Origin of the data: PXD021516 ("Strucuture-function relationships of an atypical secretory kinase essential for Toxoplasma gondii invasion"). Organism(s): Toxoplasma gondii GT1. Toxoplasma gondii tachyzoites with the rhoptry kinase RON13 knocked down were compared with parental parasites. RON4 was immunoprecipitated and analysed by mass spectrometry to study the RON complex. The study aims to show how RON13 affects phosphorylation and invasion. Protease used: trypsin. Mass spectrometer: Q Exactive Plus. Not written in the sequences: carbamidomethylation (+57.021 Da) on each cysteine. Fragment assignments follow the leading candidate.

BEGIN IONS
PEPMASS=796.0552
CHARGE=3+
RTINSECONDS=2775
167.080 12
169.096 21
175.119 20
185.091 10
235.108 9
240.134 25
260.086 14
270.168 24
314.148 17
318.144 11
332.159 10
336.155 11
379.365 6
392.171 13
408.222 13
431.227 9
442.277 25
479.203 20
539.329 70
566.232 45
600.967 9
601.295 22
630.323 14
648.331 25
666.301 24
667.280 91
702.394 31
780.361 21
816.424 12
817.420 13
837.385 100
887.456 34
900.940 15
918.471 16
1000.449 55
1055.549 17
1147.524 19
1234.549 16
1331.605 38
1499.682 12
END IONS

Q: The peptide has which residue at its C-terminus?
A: That is arginine (R).

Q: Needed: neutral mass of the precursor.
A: Neutral mass = 3 × (m/z − 1.00728) = 2385.144 Da.

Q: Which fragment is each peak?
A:
175.119 → y1+ +R
392.171 → y3+ +GC
479.203 → y4+ +S
566.232 → y5+ +S
667.280 → y6+ +T
780.361 → y7+ +I
837.385 → y8+ +G
1000.449 → y9+ +Y
1147.524 → y10+ +F
1234.549 → y11+ +S
1331.605 → y12+ +P
666.301 → y12++
1499.682 → y14+ +PA
235.108 → b2+ +YA
336.155 → b3+ +T
648.331 → b6+ +LQA
816.424 → b8+ +PA
887.456 → b9+ +A
1055.549 → b11+ +PA
318.144 → b3-H2O+
431.227 → b4-H2O+
630.323 → b6-H2O+
167.080 → int PS-H2O
169.096 → int AP
185.091 → int PS
240.134 → int APA
314.148 → int PSF-H2O
332.159 → int PSF
408.222 → int PAAPA

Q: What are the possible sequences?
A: YATLQAPAAPAPSFYGITSSGCR (confident, 99%)

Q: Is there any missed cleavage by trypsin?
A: It has none.